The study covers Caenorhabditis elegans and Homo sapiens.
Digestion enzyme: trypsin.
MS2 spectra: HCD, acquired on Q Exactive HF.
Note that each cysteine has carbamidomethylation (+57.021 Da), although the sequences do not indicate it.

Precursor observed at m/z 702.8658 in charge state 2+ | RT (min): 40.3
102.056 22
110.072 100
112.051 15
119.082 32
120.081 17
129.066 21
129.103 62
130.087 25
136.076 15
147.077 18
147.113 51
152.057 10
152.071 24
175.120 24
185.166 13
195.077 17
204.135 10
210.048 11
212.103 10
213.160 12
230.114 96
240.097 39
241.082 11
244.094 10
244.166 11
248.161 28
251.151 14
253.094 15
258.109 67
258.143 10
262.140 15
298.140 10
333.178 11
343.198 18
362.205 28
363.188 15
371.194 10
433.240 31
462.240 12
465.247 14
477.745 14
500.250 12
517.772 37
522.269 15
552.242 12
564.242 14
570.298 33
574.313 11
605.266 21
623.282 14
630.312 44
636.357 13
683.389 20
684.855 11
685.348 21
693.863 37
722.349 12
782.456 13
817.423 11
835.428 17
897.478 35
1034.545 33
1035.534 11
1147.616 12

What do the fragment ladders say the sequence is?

The precursor at m/z 702.8658 with charge 2+ has a neutral mass of 1403.717 Da.

Reading from the C-terminal end, the y series starts at water plus a proton (19.018):
y1 147.113: +128.095 = K
y2 248.161: +101.048 = T
y3 362.205: +114.044 = N
y4 433.240: +71.035 = A
y5 570.298: +137.058 = H
y6 683.389: +113.091 = L/I
y7 782.456: +99.067 = V
y8 897.478: +115.022 = D
y9 1034.545: +137.067 = H
y10 1147.616: +113.071 = L/I
Mass difference, last y ion to MH+: 257.11 = a gap, perhaps A + W, or E + Q

The b series goes from the N-terminus, and its starting value is a proton (1.007):
b2 258.109: +257.102 = a gap, perhaps A + W, or C(+57.02) + P, or E + Q
b3 371.194: +113.085 = L/I
b5 623.282: +252.088 = a gap, perhaps D + H
b6 722.349: +99.067 = V
b7 835.428: +113.079 = L/I

Sequence with mass gaps: [257.102]LHDVLHANTK. L is written for L/I.

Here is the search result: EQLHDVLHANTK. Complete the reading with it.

Gap 257.102 -> EQ (257.101)
Its calculated mass is 1403.716 Da, and the precursor gives 1403.717.

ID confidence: very high
Interpreted peaks: y1 at 147.113, y2 at 248.161, y3 at 362.205, y4 at 433.240, y5 at 570.298, y6 at 683.389, y7 at 782.456, y8 at 897.478, y9 at 1034.545, y9++ at 517.772, y10 at 1147.616, y10++ at 574.313, b2 at 258.109, b3 at 371.194, b5 at 623.282, b6 at 722.349, b7 at 835.428, b9++ at 522.269, y1-H2O at 129.103, y1-NH3 at 130.087, b2-H2O at 240.097, b2-NH3 at 241.082, b5-H2O at 605.266, b7-H2O at 817.423, b8-H2O++ at 477.745, a1 at 102.056, a2 at 230.114, a3 at 343.198, parent-H2O++ at 693.863, int. VL-CO at 185.166, int. VL at 213.160, int. LH at 251.151, int. HD at 253.094, int. LHDV at 465.247, imm. H at 110.072